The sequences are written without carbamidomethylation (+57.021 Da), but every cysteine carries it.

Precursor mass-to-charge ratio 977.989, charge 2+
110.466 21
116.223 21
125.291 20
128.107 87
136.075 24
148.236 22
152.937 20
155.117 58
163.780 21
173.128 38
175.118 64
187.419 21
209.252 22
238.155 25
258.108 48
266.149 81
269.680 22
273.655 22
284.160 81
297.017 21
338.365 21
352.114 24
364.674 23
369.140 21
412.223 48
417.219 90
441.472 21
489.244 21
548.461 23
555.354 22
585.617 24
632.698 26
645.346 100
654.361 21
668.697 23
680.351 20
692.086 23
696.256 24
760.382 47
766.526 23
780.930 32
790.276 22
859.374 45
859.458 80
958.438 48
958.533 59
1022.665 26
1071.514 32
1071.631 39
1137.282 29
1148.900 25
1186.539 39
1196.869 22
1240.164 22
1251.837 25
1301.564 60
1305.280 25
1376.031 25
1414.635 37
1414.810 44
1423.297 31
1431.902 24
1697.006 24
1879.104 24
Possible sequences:
1. (ac)-LQQELDDLVVDLDNQR | high, 90%
Modifications: acetylation on the N-terminus
Matched intensity: 20%
Source protein: Myosin-11 (MYH11, P35749)
Protein's organism: Homo sapiens
Measured neutral mass: 1953.963 Da
Order taken from the database: L1-Q2, E4-D13, N14-Q15
Fragment ions: 175.118: y1, 417.219: y3, 284.160: b2, 412.223: b3, 266.149: b2-H2O, 128.107: a1

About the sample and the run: Species sampled: Homo sapiens. Sample conditions: clinical group: histologically normal; time: adult; material: gallbladder; extract: SDS-PAGE gel protein fractionation; method: gel fractionation, LTQ Orbitrap Elite; fraction: 06. The peptides come from proteins digested with trypsin. Note that fragmentation was by HCD.